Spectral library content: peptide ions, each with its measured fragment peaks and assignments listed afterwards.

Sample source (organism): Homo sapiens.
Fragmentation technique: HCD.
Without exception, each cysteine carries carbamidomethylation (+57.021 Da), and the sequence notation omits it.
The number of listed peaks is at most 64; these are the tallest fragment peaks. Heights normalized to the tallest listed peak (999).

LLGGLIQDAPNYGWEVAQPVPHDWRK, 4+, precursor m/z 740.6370
101.071[221] (Imm-Q)
102.055[167] (Imm-E)
110.071[343] (Imm-H)
120.081[507]
129.102[275] (y1-H2O)
130.065[165]
130.086[197] (y1-NH3)
132.081[190]
133.061[310]
136.076[989] (Imm-Y)
147.113[352] (y1)
159.091[997] (Imm-W)
167.019[525]
169.134[155] (internal PV-CO)
171.113[172] (internal LG)
187.108[266]
197.129[139] (internal PV)
199.181[405] (a2)
200.103[195] (internal AQ)
201.123[377] (internal EV-CO)
212.103[252] (internal PN)
227.175[185] (b2)
228.134[185] (internal LGG)
229.118[227] (internal EV)
244.108[169] (internal GW)
316.128[140] (internal WE)
341.218[279] (b4)
419.721[344] (y6++)
454.301[242] (b5)
489.294[409] (y3)
506.261[164]
517.776[190] (y8++)
518.284[255]
552.289[145]
573.296[183] (y9-NH3++)
589.326[169]
617.329[171] (y10++)
666.859[234] (y11++)
702.865[205]
731.385[516] (y12++)
734.376[157]
768.384[300]
824.418[201] (y13++)
824.929[333]
825.410[149]
838.431[999] (y6)
852.932[230] (y14++)
875.426[138]
881.515[222] (b9)
882.496[161]
916.441[239]
936.491[200]
937.515[233]
945.514[211]
987.028[181]
995.031[139]
995.534[205]
1011.510[254]
1011.983[144]
1034.554[873] (y8)
1036.544[180]
1040.501[202]
1092.593[166] (b11)
1098.547[255]
Probability: 0.99

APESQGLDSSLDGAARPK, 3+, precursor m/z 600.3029
110.072[50]
120.081[38]
129.066[34] (internal GA)
129.103[104] (y1-H2O)
141.102[176] (a2)
143.117[36] (internal GL-CO)
147.077[28] (internal SS-CO)
147.113[35] (y1)
157.061[46] (internal SS-H2O)
169.097[187] (b2)
171.113[46] (internal GL)
173.129[73]
175.071[30] (internal SS)
199.107[86] (internal PE-CO)
216.098[81] (internal SQ)
227.102[134] (internal PE)
229.118[84] (internal LD)
244.165[131] (y2)
261.155[28]
270.144[35] (a3)
286.138[28] (internal GLD)
298.140[109] (b3)
300.184[28] (y6++)
314.137[75] (internal PES)
316.149[42] (internal LDS)
356.202[38] (internal GAAR)
384.152[34]
385.170[43] (b4)
400.267[96] (y3)
402.197[36]
403.178[29]
442.193[100] (internal PESQ)
471.309[206] (y4)
495.221[34] (b5-H2O)
499.215[40] (internal PESQG)
513.231[33] (b5)
542.342[121] (y5)
570.254[122] (b6)
582.336[37] (y6-NH3)
586.299[32]
683.333[32] (b7)
696.372[89] (y7-H2O)
697.365[40] (y7-NH3)
699.356[38] (y14-NH3++)
714.388[999] (y7)
727.324[85]
798.353[144] (b8)
799.367[30]
827.477[202] (y8)
857.410[28]
867.392[80] (b9-H2O)
883.376[47]
885.394[41] (b9)
914.508[99] (y9)
936.403[41]
937.422[28]
954.413[188] (b10-H2O)
972.430[101] (b10)
1001.537[84] (y10)
1116.566[43] (y11)
1117.558[48]
1239.952[28]
1529.347[30]
1832.386[30]
Probability: 0.95

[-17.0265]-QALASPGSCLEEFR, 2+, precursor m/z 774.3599
101.071[46] (Imm-Q)
120.081[213] (Imm-F)
129.102[113]
130.086[68]
131.081[54] (internal AS-CO)
136.076[471]
147.112[106]
155.081[121] (a2)
157.097[71] (internal SP-CO)
158.093[50] (y1-NH3)
159.076[200] (internal AS)
159.113[79]
171.076[45]
175.119[188] (y1)
185.092[43] (internal SP)
185.128[59] (internal AL)
201.123[62]
224.103[45] (internal SPG-H2O)
226.118[46]
229.117[49]
234.145[82]
242.113[117] (internal SPG)
254.149[45] (internal LAS-H2O)
256.129[64] (internal ASP)
268.092[78]
268.165[167] (a3)
272.160[112] (internal LAS)
278.077[51]
286.103[64]
296.087[126]
296.160[616] (b3)
314.098[307]
322.187[223] (y2)
327.166[158]
332.107[110]
339.204[97] (a4)
341.182[81]
347.229[61]
356.157[53]
367.197[165] (b4)
436.219[72] (b5-H2O)
448.278[79]
451.232[96] (y3)
454.225[115] (b5)
477.162[102]
538.741[54] (y9-H2O++)
546.180[46]
547.750[412] (y9++)
564.190[113]
580.275[86] (y4)
693.352[81] (y5)
749.435[51]
836.474[162]
853.387[112] (y6)
940.416[133] (y7)
949.552[80]
994.404[81]
997.440[241] (y8)
1036.594[163]
1076.473[50] (y9-H2O)
1077.455[38]
1094.492[999] (y9)
1181.519[138] (y10)
1199.644[46]
Probability: 0.99

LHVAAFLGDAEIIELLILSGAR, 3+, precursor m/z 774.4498
110.072[46] (Imm-H)
120.081[126] (Imm-F)
158.093[49] (y1-NH3)
175.119[182] (y1)
199.181[94] (internal II-CO)
201.087[83] (internal AE)
215.140[83] (internal EI-CO)
227.176[119] (internal II)
243.134[214] (internal EI)
244.093[38] (internal GDA)
246.157[59] (y2)
251.151[138] (b2)
286.143[60] (internal LGD)
303.178[586] (y3)
316.114[34] (internal DAE)
350.219[120] (b3)
356.219[141] (internal EII)
372.199[32] (y4-H2O)
373.136[41] (internal GDAE)
373.184[61] (y4-NH3)
390.211[837] (y4)
421.255[73] (b4)
433.208[40] (internal FLGD)
462.751[79] (b9++)
469.306[77] (internal IIEL)
486.211[52]
492.294[141] (b5)
498.271[94] (b10++)
503.295[678] (y5)
562.792[256] (b11++)
605.330[49]
611.370[36] (a6)
616.379[999] (y6)
619.333[268] (b12++)
639.363[270] (b6)
667.368[31]
675.876[134] (b13++)
683.854[112]
726.397[48]
729.463[664] (y7)
731.485[67]
740.397[320] (b14++)
752.446[204] (b7)
796.938[125] (b15++)
809.469[71] (b8)
841.438[31]
842.548[429] (y8)
844.567[45]
924.498[191] (b9)
953.590[42]
971.591[558] (y9)
995.535[184] (b10)
1011.493[35]
1084.676[444] (y10)
1107.595[31]
1124.577[702] (b11)
1197.764[88] (y11)
1237.661[338] (b12)
1326.818[47]
1350.744[50] (b13)
1351.740[55] (b13 isotope)
1366.710[38]
1479.797[95] (b14)
1593.875[32]
Probability: 0.99